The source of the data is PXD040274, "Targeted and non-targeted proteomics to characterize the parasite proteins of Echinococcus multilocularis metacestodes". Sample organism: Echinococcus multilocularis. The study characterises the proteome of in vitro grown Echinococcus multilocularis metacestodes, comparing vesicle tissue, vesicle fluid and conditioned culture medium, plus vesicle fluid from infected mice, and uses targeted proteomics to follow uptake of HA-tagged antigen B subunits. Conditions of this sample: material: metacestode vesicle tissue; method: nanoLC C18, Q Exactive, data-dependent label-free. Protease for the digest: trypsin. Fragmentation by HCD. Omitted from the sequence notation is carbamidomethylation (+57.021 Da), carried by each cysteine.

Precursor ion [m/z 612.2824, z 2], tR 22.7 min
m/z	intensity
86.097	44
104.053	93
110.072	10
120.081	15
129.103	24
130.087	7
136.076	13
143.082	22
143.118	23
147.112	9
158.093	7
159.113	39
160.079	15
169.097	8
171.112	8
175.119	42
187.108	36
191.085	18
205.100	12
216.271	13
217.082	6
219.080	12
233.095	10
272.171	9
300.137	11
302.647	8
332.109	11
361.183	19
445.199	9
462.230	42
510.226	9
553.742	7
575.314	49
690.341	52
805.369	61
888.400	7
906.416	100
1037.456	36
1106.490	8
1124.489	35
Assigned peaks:
- y1 +R, 175.12
- y3 +GE, 361.18
- y4 +T, 462.23
- y5 +I, 575.31
- y6 +D, 690.34
- y7 +D, 805.37
- y8 +T, 906.42
- y9 +M, 1037.46
- y10 +S, 1124.49
- b2 +VS, 187.11
- y1-NH3, 158.09
- y8-H2O, 888.40
- y9-H2O^2, 510.23
- y10-H2O^2, 553.74
- b2-H2O, 169.10
- b3-H2O, 300.14
- a2, 159.11
- internal SM-CO, 191.09
- internal MT-CO, 205.10
- internal TD, 217.08
- internal SM, 219.08
- internal MT, 233.10
- internal TDD, 332.11
- immonium L/I, 86.10
- immonium M, 104.05
Likeliest peptide: VSMTDDITGER (near certain)
Modified residues: none
Formula: C48H82N14O21S
Theoretical neutral mass: 1222.5500 Da
Precursor error: +0.2 ppm
Intensity explained: 80%
Cleavages seen: 9 of 10
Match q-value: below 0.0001
Organism: Echinococcus multilocularis
Observed mass: 1222.550 Da